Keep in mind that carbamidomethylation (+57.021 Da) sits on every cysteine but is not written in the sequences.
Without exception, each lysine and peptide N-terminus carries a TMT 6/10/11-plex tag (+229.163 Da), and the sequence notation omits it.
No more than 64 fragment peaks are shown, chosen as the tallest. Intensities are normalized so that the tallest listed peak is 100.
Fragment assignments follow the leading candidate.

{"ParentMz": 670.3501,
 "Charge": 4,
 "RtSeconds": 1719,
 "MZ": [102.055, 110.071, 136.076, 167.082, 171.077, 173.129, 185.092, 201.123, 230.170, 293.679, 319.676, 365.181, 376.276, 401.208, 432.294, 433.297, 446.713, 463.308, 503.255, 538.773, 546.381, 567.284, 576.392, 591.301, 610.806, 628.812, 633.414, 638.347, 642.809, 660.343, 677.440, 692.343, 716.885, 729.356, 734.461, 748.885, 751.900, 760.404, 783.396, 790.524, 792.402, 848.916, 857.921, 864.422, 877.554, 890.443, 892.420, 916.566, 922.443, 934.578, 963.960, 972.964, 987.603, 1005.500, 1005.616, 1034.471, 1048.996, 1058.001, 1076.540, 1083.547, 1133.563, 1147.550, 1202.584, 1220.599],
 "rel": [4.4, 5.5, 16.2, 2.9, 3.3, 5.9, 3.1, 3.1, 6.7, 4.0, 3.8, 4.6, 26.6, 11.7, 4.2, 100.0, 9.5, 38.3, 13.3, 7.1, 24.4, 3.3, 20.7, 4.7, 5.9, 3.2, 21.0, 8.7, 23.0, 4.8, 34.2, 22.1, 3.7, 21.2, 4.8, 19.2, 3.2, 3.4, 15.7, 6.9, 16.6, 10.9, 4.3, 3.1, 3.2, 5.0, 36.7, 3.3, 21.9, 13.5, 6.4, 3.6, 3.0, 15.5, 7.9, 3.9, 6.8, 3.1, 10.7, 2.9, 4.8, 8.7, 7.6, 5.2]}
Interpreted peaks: y1 +K = 376.276, y2 +G = 433.297, y3 +I = 546.381, y4 +S = 633.414, y5 +T = 734.461, b3 +M[Oxidation]VN[Deamidated] = 591.301, b7 = 1034.471, b8 +L = 1147.550, b9++ +H = 642.809, b10++ +V = 692.343, b11++ +I = 748.885, b12++ +S = 792.402, b13++ +M = 857.921, b14++ +E = 922.443, b15++ +T = 972.964, b8-CH4SO = 1083.547, b12-H2O++ = 783.396, b13-H2O++ = 848.916, b15-H2O++ = 963.960, b17-H2O++ = 1058.001, IS-CO internal = 173.129, IS internal = 201.123, imm E = 102.055, imm H = 110.071, tag ion = 230.170
Candidate: M[Oxidation]VN[Deamidated]GQEELHVISMETTSIGK
Match probability: 98%
Runners-up: none
Elemental formula: C108[13C]8H194N26[15N]2O39S2
Theoretical neutral mass: 2677.3708 Da

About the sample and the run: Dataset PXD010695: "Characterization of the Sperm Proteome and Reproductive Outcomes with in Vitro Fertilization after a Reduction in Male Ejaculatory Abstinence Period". Sample origin: Homo sapiens. Sample details: material: sperm from semen; clinical group: normal. Proteolytic enzyme: trypsin. Tandem mass spectra were obtained on Orbitrap Fusion by means of HCD fragmentation.